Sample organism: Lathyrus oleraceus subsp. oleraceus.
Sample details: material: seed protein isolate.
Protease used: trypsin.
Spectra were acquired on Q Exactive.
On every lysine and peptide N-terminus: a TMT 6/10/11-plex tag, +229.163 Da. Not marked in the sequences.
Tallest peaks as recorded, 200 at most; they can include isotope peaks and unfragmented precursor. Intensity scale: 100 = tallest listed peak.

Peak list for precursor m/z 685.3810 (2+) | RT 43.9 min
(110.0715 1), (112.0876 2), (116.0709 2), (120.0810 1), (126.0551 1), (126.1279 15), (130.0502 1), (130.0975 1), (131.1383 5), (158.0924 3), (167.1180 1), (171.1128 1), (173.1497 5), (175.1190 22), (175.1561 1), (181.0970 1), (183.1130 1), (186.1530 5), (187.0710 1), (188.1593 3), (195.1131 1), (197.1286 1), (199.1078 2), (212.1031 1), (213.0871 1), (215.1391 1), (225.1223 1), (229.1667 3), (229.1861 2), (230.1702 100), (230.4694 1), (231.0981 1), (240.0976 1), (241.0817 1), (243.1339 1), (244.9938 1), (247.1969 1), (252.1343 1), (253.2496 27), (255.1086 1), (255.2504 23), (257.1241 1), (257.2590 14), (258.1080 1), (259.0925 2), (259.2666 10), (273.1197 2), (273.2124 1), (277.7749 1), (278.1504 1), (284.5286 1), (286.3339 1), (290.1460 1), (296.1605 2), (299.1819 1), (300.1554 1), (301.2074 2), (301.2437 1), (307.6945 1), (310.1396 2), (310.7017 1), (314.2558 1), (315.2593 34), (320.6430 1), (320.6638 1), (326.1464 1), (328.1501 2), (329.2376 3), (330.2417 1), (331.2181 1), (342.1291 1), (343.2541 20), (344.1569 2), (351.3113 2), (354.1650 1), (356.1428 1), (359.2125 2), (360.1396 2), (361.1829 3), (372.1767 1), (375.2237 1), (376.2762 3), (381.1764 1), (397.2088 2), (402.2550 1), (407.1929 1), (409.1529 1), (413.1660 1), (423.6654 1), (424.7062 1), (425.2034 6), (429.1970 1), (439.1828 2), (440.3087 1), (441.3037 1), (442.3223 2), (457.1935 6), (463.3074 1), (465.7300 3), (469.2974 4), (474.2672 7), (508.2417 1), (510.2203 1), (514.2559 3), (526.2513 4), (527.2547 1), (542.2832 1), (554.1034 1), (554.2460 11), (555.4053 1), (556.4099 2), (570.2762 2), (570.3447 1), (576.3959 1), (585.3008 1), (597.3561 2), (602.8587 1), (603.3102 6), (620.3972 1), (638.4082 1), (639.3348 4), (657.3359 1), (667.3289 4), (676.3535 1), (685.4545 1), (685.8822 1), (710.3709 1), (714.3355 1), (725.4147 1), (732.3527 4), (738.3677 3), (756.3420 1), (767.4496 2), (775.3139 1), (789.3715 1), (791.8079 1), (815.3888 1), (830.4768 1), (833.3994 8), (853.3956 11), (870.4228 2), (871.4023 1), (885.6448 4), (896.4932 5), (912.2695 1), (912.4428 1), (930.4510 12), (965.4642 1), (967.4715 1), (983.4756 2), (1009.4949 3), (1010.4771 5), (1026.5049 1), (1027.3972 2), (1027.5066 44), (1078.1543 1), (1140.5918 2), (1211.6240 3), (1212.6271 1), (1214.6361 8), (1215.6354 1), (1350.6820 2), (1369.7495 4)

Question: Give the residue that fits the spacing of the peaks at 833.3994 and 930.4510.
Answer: The distance between the peaks is 97.0516, which fits the residue mass of proline (P), 97.0528.

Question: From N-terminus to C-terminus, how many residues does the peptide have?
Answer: Peptide length = 10 residues.

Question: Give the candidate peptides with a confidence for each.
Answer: IPPTEEIADR - 0.99

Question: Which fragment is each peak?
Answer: [(175.1190, "y1 +R"), (290.1460, "y2 +D"), (361.1829, "y3 +A"), (474.2672, "y4 +I"), (603.3102, "y5 +E"), (732.3527, "y6 +E"), (833.3994, "y7 +T"), (930.4510, "y8 +P"), (465.7300, "y8^2"), (1027.5066, "y9 +P"), (514.2559, "y9^2"), (343.2541, "b1 +I"), (440.3087, "b2 +P"), (638.4082, "b4 +PT"), (767.4496, "b5 +E"), (896.4932, "b6 +E"), (158.0924, "y1-NH3"), (273.1197, "y2-NH3"), (344.1569, "y3-NH3"), (585.3008, "y5-H2O"), (714.3355, "y6-H2O"), (815.3888, "y7-H2O"), (912.4428, "y8-H2O"), (1009.4949, "y9-H2O"), (1010.4771, "y9-NH3"), (620.3972, "b4-H2O"), (315.2593, "a1"), (1369.7495, "precursor"), (278.1504, "int PPT-H2O"), (296.1605, "int PPT"), (300.1554, "int IAD"), (310.1396, "int PTE-H2O"), (328.1501, "int PTE"), (342.1291, "int TEE-H2O"), (354.1650, "int EEI-H2O"), (360.1396, "int TEE"), (372.1767, "int EEI"), (425.2034, "int PPTE"), (429.1970, "int EIAD"), (457.1935, "int PTEE"), (554.2460, "int PPTEE"), (570.2762, "int PTEEI"), (667.3289, "int PPTEEI"), (112.0876, "imm R-NH3"), (230.1702, "whole tag"), (126.1279, "tag reporter"), (131.1383, "tag reporter")]

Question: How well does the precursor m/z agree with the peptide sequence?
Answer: Calculated m/z: 685.3799; error: +1.7 ppm.

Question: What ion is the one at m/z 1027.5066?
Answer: The peak at m/z 1027.5066 is the ion y9, which here means the last 9 residues (PPTEEIADR), charge 1+.